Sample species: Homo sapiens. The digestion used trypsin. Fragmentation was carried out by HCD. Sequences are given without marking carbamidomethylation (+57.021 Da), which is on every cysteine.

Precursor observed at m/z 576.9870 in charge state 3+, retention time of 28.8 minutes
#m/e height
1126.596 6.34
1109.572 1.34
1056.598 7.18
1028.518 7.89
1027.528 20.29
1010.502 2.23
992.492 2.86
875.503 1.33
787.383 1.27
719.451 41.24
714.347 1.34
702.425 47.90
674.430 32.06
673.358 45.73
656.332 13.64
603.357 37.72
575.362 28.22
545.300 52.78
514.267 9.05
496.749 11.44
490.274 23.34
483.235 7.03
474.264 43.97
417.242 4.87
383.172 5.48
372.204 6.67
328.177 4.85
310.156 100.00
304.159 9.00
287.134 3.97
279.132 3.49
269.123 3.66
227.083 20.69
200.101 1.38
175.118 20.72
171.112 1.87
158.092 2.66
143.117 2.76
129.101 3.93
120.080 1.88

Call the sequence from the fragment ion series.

At charge 3+, a precursor m/z of 576.9870 gives a neutral mass of 1727.939 Da.

y series, C-terminal end first, starting from the mass of water plus a proton (19.018):
y1 175.118: +156.100 = R
y2 304.159: +129.041 = E
y3 417.242: +113.083 = L/I
y4 474.264: +57.022 = G
y5 545.300: +71.036 = A
y6 673.358: +128.058 = Q
y7 1027.528: +354.170 = K(+226.08)
y8 1126.596: +99.068 = V
Taking the last y ion from MH+ leaves 602.35 = a gap (residues unknown)

Starting from a proton (1.007), the b series reads from the N-terminus:
b? 490.274: +489.267 = a gap (residues unknown)
b? 603.357: +113.083 = L/I
b? 702.425: +99.068 = V
b? 1056.598: +354.173 = K(+226.08)

The steps fix [489.267 Da]LVK(+226.08)QAGLER, where a mass stands for residues that they leave open. L stands for leucine or isoleucine, which have the same mass.

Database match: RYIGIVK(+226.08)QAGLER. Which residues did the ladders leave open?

Gap 489.267 -> RYIG (489.270)
Whole peptide: calculated 1727.950 Da, measured 1727.939.

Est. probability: 90%
Assigned peaks: y5 at 545.300, b6 at 702.425, y6 at 673.358, y4 at 474.264, b5 at 603.357, a6 at 674.430, a5 at 575.362, b4 at 490.274, y1 at 175.118, y7 at 1027.528, y6-NH3 at 656.332, y7 2+ at 514.267, y2 at 304.159, b7 at 1056.598, int. K(+226.08)Q at 483.235, y8 at 1126.596, y3 at 417.242, y6-H2O 2+ at 328.177, y2-NH3 at 287.134, int. IG-CO at 143.117, y1-NH3 at 158.092, y7-NH3 at 1010.502, int. IG at 171.112, int. QA at 200.101, y8-NH3 at 1109.572